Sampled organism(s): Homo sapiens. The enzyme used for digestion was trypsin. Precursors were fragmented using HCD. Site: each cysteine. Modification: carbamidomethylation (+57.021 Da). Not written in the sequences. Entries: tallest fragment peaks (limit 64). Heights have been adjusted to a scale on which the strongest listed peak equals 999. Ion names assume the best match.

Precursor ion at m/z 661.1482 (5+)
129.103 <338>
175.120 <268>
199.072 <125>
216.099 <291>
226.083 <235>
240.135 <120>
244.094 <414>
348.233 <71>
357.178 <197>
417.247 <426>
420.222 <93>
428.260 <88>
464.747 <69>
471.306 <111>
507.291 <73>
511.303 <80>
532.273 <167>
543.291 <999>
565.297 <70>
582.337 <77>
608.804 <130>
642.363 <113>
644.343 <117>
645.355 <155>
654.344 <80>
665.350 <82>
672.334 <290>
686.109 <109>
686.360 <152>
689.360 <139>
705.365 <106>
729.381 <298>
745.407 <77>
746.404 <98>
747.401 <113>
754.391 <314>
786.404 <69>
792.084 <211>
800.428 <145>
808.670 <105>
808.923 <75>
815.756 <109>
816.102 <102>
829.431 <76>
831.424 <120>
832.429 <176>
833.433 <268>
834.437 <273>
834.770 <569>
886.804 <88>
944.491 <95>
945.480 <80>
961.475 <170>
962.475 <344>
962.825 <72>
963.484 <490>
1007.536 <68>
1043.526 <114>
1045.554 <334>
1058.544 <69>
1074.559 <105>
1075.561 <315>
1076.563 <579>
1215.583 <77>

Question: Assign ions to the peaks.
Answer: {"y1": 175.120, "y3": 417.247, "b8-H2O 2+": 420.222, "b4": 428.260, "b9 2+": 464.747, "y4": 532.273, "b5": 543.291, "y5": 645.355, "b6": 672.334, "y18 3+": 705.365, "y19 3+": 754.391, "y20 3+": 792.084, "b7": 800.428, "y21 3+": 815.756, "y7": 831.424, "y22 3+": 834.770, "y9": 1045.554}

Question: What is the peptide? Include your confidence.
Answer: ASLRDEKGALFQAHARYRADTLGELDLER 0.99

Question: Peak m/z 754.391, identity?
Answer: The m/z 754.391 peak is y19 3+, meaning the last 19 residues (FQAHARYRADTLGELDLER), charge 3+.

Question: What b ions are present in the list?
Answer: b4, b5, b6, b7 and b9.

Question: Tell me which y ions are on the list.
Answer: y1, y3, y4, y5, y7, y9, y18, y19, y20, y21 and y22.

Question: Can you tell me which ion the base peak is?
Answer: Assignment for m/z 543.291: b5, i.e. the first 5 residues (ASLRD), charge 1+.